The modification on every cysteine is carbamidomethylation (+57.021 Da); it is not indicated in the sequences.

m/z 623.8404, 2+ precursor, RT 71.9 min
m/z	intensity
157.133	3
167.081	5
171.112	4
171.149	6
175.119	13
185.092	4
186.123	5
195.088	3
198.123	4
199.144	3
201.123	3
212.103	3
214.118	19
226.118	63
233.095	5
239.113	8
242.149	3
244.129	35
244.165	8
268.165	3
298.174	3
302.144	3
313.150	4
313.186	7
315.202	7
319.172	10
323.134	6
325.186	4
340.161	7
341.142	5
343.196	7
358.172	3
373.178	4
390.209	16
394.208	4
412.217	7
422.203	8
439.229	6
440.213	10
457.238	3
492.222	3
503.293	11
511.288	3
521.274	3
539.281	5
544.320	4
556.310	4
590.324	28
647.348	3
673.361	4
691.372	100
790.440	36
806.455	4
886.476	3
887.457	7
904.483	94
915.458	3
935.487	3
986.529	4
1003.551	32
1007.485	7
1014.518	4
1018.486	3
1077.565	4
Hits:
  GSVVNVTSIAGSR (0.99)
Mass error: -1.2 ppm | Matched intensity: 80% | Bonds covered: 9 of 12 | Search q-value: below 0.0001 | Taxon: Ruegeria pomeroyi | Order taken from the database: G1-V3, G11-S12
Matched peaks:
171.149: internal-VV-CO
175.119: y1
186.123: internal-VN-CO
199.144: internal-VV
201.123: internal-VT
214.118: internal-VN
226.118: b3-H2O
242.149: internal-IAG
244.129: b3
302.144: y3-NH3
313.186: internal-VVN
315.202: a4
319.172: y3
325.186: b4-H2O
343.196: b4
373.178: y4-NH3
390.209: y4
439.229: b5-H2O
440.213: b5-NH3
457.238: b5
503.293: y5
539.281: b6-NH3
556.310: b6
590.324: y6
673.361: y7-H2O
691.372: y7
790.440: y8
886.476: y9-H2O
887.457: y9-NH3
904.483: y9
986.529: y10-NH3
1003.551: y10

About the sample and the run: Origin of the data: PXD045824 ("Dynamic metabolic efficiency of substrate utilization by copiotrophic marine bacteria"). Organisms in this study: Alteromonas macleodii and Ruegeria pomeroyi DSS-3. Sample details: strain: DSS-3; material: cells; medium: acetate. Digestion enzyme: trypsin. Measurements were performed with Orbitrap Fusion as the instrument.